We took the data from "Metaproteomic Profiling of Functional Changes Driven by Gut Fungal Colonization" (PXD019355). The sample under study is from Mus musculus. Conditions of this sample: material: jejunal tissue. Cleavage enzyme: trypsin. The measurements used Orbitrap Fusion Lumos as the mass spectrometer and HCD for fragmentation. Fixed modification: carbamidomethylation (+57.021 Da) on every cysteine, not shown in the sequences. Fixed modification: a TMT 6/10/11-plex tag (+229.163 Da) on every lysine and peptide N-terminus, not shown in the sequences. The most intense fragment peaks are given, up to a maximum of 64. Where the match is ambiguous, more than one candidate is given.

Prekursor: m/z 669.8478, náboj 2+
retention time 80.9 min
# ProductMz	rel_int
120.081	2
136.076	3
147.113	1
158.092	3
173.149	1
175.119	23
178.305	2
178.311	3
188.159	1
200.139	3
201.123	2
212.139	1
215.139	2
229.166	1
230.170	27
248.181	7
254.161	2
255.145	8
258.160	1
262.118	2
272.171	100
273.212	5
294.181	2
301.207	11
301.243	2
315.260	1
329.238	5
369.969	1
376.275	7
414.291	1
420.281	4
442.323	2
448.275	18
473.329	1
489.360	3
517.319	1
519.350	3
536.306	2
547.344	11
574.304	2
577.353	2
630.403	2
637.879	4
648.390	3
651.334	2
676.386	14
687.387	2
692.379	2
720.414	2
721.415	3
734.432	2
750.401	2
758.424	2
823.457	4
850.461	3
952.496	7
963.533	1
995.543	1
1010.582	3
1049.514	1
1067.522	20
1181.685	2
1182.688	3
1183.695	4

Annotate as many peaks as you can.
120.081 immonium F; 158.092 y1-17; 175.119 y1; 230.170 tag ion; 254.161 y2-18; 255.145 y2-17; 272.171 y2; 273.212 a1; 301.207 b1; 420.281 a2; 448.275 b2; 519.350 a3; 547.344 b3; 648.390 a4; 676.386 b4; 823.457 b5; 952.496 b6; 1049.514 b7-18; 1067.522 b7

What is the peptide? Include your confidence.
* AFVEFEDPR (near certain)

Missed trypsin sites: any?
Zero missed sites.

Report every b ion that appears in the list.
b1, b2, b3, b4, b5, b6 and b7.